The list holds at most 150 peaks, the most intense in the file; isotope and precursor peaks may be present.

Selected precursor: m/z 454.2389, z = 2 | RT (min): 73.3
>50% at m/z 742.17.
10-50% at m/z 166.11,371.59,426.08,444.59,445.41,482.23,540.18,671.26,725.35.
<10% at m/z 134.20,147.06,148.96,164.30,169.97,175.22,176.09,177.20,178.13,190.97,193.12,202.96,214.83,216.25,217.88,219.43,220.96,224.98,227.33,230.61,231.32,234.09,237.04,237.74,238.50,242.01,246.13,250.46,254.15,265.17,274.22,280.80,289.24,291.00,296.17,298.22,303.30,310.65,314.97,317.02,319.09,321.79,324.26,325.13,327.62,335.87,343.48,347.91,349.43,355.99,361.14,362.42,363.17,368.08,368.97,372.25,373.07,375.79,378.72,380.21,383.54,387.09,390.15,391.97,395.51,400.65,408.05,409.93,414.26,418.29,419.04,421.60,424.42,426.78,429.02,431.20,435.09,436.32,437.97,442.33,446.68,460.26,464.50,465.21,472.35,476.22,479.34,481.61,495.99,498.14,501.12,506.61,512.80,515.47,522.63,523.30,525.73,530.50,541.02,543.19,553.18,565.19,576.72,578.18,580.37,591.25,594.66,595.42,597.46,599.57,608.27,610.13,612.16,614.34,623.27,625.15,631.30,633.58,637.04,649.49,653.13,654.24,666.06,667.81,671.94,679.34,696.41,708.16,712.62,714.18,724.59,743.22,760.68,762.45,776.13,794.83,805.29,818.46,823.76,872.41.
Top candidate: LQALNMAF (prob. 99%)
Modifications: none | Formula: C41H66N10O11S | Error: -0.1 ppm | Matched intensity: 78% | Backbone bonds with an ion: 4 of 7 | Precursor neutral mass: 906.463 Da | Cleavage: one end was not made by the enzyme | Order taken from the database: L1-L4
Identified fragments:
- 166.11: y1
- 237.04: y2
- 368.08: y3
- 368.97: y3 iso1
- 426.08: b4
- 445.41: precursor-H2O(2+)
- 482.23: y4
- 540.18: b5
- 541.02: b5 iso1
- 671.26: b6
- 725.35: b7-NH3
- 742.17: b7
- 743.22: b7 iso1

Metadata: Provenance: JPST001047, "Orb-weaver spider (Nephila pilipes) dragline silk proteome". Origin (species): Nephila pilipes. Recorded for this sample: material: dragline silk. Protease: trypsin. Instrument | LTQ Orbitrap. Fragment m/z values are accurate only to about 0.5.